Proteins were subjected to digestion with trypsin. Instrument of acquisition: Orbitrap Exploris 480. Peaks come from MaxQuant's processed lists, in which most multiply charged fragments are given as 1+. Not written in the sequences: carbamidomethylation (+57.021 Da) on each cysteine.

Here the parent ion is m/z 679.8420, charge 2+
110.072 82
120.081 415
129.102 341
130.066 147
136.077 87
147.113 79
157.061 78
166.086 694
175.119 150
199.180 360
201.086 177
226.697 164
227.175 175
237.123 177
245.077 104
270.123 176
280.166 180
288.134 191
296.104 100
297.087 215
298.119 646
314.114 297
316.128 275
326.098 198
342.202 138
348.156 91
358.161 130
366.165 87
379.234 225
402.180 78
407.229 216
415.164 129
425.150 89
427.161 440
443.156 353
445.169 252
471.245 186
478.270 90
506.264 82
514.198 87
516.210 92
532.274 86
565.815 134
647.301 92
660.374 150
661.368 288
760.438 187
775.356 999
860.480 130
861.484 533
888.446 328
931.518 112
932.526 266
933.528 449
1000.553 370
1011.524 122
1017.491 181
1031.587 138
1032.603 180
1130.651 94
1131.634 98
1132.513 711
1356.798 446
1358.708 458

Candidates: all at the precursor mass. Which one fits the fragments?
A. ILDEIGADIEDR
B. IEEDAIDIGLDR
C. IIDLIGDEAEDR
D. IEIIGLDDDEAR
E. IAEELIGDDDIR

A fits best. Matching the b and y ions to the spectrum gives 10 for A, 1 for B, 5 for C, 1 for D and 1 for E.

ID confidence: confident
Fragment assignments:
175.12,y1
532.27,y4
647.30,y5
775.36,y7
888.45,y8
1017.49,y9
1132.51,y10
227.18,b2
342.20,b3
471.25,b4
199.18,a2
358.16,internal-LDE